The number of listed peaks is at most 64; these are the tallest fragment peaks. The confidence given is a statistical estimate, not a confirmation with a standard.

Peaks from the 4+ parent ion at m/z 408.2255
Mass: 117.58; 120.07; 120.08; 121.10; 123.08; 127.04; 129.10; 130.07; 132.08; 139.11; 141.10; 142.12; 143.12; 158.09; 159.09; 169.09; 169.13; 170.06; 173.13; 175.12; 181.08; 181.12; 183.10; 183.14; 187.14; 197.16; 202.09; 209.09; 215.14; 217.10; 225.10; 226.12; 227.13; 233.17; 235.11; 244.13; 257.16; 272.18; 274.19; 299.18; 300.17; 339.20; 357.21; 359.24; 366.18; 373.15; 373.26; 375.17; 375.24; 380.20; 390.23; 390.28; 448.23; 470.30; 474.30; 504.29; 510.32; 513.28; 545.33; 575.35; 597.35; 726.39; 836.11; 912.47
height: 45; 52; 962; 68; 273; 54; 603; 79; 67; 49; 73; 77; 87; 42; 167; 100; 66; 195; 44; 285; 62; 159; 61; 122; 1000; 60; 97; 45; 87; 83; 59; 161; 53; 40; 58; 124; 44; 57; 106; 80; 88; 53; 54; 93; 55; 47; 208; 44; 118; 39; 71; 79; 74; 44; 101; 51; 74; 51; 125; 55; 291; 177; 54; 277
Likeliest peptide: TLFDKIWESHVVR
Certainty: 99%
Mods: none
Precursor mass error: +3.3 ppm
Matched intensity: 52%
Bond coverage: 9 of 12
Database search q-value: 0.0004
Species: Nitrospira moscoviensis
Order taken from the database: T1-L2, F3-K5
Assignments: 120.08 = F immonium; 158.09 = y1-NH3; 159.09 = W immonium; 175.12 = y1; 187.14 = a2; 215.14 = b2; 225.10 = int SH; 244.13 = int DK; 257.16 = y2-NH3; 272.18 = int IW-CO; 274.19 = y2; 299.18 = y5 2+; 300.17 = int IW; 357.21 = int DKI; 373.26 = y3; 448.23 = y7-NH3 2+; 510.32 = y4; 513.28 = y8 2+; 597.35 = y5; 726.39 = y6; 912.47 = y7

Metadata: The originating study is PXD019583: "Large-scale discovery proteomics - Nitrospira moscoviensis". Sampled organism(s): Nitrospira moscoviensis. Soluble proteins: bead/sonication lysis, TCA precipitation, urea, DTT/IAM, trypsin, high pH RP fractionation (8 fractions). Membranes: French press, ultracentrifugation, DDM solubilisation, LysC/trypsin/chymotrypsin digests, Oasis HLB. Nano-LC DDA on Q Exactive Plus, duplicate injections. Recorded for this sample: strain: M-1; genome: NZ_CP011801.1; material: cells; medium: NOB mineral salts medium with nitrite; setting: membrane bioreactor, steady state; extract: membrane protein fraction (DDM solubilised). Enzymatic digestion was performed using trypsin.